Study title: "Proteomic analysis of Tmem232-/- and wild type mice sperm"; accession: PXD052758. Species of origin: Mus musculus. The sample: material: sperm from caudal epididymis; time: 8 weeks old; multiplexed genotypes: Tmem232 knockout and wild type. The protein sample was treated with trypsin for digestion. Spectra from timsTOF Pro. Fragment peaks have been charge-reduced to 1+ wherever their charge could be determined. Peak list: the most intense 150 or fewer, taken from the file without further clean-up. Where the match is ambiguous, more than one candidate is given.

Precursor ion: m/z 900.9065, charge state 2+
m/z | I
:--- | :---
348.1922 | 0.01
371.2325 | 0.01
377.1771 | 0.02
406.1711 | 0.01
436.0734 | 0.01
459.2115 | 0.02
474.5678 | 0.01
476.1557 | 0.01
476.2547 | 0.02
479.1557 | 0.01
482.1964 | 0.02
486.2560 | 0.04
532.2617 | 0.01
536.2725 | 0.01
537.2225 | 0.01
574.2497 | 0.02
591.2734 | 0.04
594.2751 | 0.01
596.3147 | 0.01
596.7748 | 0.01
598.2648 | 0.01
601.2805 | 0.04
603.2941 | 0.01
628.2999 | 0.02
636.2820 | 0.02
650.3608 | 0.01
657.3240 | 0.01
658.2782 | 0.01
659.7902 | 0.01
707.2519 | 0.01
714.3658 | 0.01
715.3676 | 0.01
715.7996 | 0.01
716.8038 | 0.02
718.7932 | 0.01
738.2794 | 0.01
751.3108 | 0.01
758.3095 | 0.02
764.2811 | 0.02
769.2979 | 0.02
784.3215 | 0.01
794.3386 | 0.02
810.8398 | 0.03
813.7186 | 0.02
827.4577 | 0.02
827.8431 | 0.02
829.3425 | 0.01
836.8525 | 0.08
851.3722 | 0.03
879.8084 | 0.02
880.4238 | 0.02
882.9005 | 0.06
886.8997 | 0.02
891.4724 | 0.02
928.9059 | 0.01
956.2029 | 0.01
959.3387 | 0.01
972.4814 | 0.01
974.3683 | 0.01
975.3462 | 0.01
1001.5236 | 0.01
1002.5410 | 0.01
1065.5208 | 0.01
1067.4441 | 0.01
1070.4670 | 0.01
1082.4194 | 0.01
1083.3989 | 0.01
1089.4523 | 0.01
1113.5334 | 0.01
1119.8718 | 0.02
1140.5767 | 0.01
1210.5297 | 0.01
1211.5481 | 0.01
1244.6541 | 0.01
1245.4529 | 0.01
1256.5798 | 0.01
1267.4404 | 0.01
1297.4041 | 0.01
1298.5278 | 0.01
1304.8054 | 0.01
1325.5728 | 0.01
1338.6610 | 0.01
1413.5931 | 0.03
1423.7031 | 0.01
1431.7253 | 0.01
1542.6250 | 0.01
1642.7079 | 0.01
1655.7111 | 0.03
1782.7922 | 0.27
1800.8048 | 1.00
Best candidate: KLEDDILVMDDQNSK with a potassium ion in place of a proton (+37.956 Da) (unlocalised), probability 0.90
Protein match: Myosin-11 (Myh11, O08638)
Protein positions: 982-996
Assigned peaks: {"348.1922": "y3", "371.2325": "b3", "459.2115": "y4-NH3", "476.2547": "y4", "486.2560": "b4", "574.2497": "y5-NH3", "591.2734": "y5", "596.7748": "b10-H2O(2+)", "601.2805": "b5", "658.2782": "y11(2+)", "714.3658": "b6", "715.7996": "y12(2+)", "718.7932": "b12-NH3(2+)", "827.4577": "b7", "827.8431": "b14(2+)", "836.8525": "y14(2+)", "974.3683": "y8", "1210.5297": "b10", "1298.5278": "y11-NH3", "1325.5728": "b11", "1542.6250": "y13-NH3", "1655.7111": "y14-NH3", "1800.8048": "p"}